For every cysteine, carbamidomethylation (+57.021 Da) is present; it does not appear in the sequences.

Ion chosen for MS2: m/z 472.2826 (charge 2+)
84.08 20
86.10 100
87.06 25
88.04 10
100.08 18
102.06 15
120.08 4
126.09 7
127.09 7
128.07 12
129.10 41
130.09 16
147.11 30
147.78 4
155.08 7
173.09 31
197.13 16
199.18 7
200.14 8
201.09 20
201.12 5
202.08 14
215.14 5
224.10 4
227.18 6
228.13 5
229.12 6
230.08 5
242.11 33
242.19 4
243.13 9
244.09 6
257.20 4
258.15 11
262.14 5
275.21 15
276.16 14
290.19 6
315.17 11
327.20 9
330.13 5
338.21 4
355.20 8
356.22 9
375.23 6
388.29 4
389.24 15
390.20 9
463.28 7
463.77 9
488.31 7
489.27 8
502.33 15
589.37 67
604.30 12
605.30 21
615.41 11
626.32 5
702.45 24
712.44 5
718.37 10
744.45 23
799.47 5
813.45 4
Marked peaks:
147.11: y1+ +K
275.21: y2+ +K
327.20: b3+ +VNI
129.10: y1-H2O+
130.09: y1-NH3+
257.20: y2-H2O+
463.28: precursor-H2O++
463.77: precursor-NH3++
84.08: imm K-NH3
86.10: imm L/I
87.06: imm N
Candidate peptides: {"VNIN(deam)INKK": "moderate, 70%", "VN(deam)ININKK": "very weak, 30%"}
The site of the modification is ambiguous.
Measured neutral mass: 942.551 Da

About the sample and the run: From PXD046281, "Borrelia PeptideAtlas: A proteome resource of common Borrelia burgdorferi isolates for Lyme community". Organism(s): Borreliella burgdorferi. Recorded for this sample: run type: fraction series; strain: B31-5A4; extract: total proteome, high pH reversed-phase fractionation; fraction: fraction 6.